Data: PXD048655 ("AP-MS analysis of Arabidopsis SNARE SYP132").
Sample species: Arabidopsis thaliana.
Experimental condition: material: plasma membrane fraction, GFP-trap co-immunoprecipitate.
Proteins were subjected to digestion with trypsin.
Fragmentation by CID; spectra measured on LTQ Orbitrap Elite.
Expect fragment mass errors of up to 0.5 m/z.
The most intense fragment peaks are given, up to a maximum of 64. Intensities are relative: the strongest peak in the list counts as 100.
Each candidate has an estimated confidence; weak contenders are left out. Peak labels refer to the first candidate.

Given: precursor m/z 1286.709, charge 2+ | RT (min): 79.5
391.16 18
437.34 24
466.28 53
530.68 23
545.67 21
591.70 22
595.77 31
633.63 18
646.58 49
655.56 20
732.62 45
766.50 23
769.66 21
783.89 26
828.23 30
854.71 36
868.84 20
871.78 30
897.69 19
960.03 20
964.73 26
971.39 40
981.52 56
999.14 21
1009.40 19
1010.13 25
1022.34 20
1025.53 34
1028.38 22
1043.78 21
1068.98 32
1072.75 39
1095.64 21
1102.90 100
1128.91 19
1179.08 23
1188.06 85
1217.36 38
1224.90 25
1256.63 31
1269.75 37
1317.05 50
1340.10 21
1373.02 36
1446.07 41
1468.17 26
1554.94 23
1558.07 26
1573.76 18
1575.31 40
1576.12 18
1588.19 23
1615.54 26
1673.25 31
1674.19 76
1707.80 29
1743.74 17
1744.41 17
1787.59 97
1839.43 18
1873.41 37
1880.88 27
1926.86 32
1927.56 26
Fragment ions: 646.58 = y6; 1072.75 = y10; 1873.41 = y17; 1373.02 = b14; 1673.25 = y15; 545.67 = y5; 769.66 = b9-H2O; 960.03 = y9; 1009.40 = y19(2+); 1128.91 = b12
Candidate sequences:
- AQGLSVGSSLVEEDKLELATTLLAK (good)
Mods: none; Chemical formula: C112H194N28O40; Explained intensity: 14%; Bonds covered: 9 of 24; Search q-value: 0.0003; Neutral mass: 2571.403 Da